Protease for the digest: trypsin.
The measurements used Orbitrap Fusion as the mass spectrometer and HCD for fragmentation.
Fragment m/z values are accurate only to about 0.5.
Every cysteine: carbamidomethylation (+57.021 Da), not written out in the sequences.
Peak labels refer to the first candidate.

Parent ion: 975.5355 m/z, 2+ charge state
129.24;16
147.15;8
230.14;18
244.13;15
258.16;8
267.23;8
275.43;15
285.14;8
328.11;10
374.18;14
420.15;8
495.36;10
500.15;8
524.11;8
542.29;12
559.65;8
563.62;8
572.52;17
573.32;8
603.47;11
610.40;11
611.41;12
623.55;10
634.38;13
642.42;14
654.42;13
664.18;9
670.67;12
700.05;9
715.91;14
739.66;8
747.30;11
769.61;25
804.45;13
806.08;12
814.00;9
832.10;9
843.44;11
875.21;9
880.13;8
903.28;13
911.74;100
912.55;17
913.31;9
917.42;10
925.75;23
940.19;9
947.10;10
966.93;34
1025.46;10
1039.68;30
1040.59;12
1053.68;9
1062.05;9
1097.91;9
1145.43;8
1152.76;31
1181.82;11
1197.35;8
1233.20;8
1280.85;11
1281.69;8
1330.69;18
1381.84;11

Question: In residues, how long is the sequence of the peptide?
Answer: Residues: 19.

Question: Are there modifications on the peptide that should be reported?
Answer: Nope.

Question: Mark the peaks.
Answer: y1 +K at 147.15, y2 +Q at 275.43, y3 +V at 374.18, y7 at 769.61, y9 +GV at 925.75, y10 +N at 1039.68, y11 +L at 1152.76, y12 +K at 1280.85, y13 +T at 1381.84, y18++ at 947.10, b2 +GA at 129.24, b7 at 670.67, b12 at 1181.82, a7 at 642.42, b9 or y17++ at 911.74, precursor-H2O++ at 966.93, y10 isotope at 1040.59, y12 isotope at 1281.69

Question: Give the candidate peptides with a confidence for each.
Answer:
#1 GAPDDLTKLNGVGPQLVQK [0.99]

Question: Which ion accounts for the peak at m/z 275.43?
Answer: The ion y2 gives the peak at m/z 275.43; it corresponds to the last 2 residues (QK), charge 1+.

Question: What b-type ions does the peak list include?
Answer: b2, b7 and b12.

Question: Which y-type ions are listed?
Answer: y1, y2, y3, y7, y9, y10, y11, y12, y13 and y18.

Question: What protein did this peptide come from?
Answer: Small ribosomal subunit protein uS2 (rpsB, A9W4G3), residues 286 to 304.